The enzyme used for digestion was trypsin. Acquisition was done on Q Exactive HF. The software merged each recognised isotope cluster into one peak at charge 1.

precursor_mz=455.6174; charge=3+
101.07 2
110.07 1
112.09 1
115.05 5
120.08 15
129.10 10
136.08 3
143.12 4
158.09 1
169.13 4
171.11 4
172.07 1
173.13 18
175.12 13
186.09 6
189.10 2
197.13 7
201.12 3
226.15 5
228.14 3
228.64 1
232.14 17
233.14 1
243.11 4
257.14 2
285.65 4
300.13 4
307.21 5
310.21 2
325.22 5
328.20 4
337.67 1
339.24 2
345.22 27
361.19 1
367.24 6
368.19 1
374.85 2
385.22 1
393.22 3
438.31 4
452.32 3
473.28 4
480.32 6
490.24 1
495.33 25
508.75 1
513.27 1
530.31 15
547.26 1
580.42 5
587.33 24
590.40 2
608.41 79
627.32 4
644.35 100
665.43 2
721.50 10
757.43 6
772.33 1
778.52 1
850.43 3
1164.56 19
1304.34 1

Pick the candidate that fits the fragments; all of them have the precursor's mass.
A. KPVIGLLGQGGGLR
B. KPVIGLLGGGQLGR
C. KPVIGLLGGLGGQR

(B)
b and y ions with a match: 12 for A, 15 for B and 12 for C.

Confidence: 0.99
Identified fragments:
mz,ion
644.35,y(7)+
608.41,b(6)+
345.22,y(3)+
495.33,b(5)+
587.33,y(6)+
232.14,y(2)+
530.31,y(5)+
175.12,y(1)+
721.50,b(7)+
197.13,internal PV
186.09,internal GQ
367.24,internal PVIG
480.32,internal PVIGL
757.43,y(8)+
580.42,a(6)+
115.05,internal GG
226.15,b(2)+
307.21,b(3)-H2O+
325.22,b(3)+
473.28,y(4)+
243.11,internal GGQ
627.32,y(7)-NH3+
438.31,b(4)+
169.13,internal PV-CO
328.20,y(3)-NH3+
300.13,internal GGGQ
143.12,internal IG-CO
171.11,internal IG
285.65,y(6)-NH3++
590.40,b(6)-H2O+
257.14,y(5)-NH3++
101.07,imm. Q
310.21,internal PVI
778.52,b(8)+
172.07,internal GGG
513.27,y(5)-NH3+
158.09,y(1)-NH3+
112.09,imm. R-NH3